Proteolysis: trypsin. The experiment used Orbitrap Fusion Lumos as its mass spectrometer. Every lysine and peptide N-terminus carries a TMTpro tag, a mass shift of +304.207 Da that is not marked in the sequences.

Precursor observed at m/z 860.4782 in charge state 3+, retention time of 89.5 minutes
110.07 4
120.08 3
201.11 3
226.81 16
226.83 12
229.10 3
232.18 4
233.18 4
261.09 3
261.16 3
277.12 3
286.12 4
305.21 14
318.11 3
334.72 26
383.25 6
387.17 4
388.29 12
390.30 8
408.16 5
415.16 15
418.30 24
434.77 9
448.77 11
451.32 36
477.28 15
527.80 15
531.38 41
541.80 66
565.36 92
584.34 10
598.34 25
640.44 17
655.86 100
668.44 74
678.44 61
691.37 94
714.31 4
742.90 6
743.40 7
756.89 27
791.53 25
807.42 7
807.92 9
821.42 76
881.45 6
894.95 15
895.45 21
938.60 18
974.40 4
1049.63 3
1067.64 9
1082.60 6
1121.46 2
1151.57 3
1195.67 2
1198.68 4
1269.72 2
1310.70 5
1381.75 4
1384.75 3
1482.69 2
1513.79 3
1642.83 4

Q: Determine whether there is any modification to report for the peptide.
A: Nope.

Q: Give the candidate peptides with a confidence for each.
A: IIHPMGEIDAMEFLINK
Reliability: 99%

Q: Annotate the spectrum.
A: Imm-H 110.07, Imm-F 120.08, internal-PM-28 201.11, internal-PM 229.10, internal-ME 261.09, internal-FL 261.16, internal-EF 277.12, internal-PMG 286.12, intact tag 305.21, internal-MGE 318.11, b(3)^2+ 334.72, b(4)^2+ 383.25, a(1) 390.30, internal-MEF 408.16, internal-PMGE 415.16, b(1) 418.30, b(5)^2+ 448.77, y(1) 451.32, b(6)^2+ 477.28, b(2) 531.38, b(7)^2+ 541.80, y(2) 565.36, b(8)^2+ 598.34, a(3) 640.44, b(9)^2+ 655.86, b(3) 668.44, y(3) 678.44, b(10)^2+ 691.37, b(11)^2+ 756.89, y(4) 791.53, b(12)^2+ 821.42, b(13)^2+ 894.95, b(13)^2+ isotope 895.45, y(5) 938.60, y(6)-18 1049.63, y(6) 1067.64, b(7) 1082.60, b(8) 1195.67, y(7) 1198.68, y(8) 1269.72, b(9) 1310.70, b(10) 1381.75, y(9) 1384.75

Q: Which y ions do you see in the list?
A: y1, y2, y3, y4, y5, y6, y7, y8 and y9.

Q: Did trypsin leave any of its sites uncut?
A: There are none.

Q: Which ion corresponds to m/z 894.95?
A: The peak at m/z 894.95 belongs to b(13)^2+, i.e. the first 13 residues (IIHPMGEIDAMEF), charge 2+.

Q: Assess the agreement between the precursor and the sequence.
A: Error -0.8 ppm vs. calculated m/z 860.4789.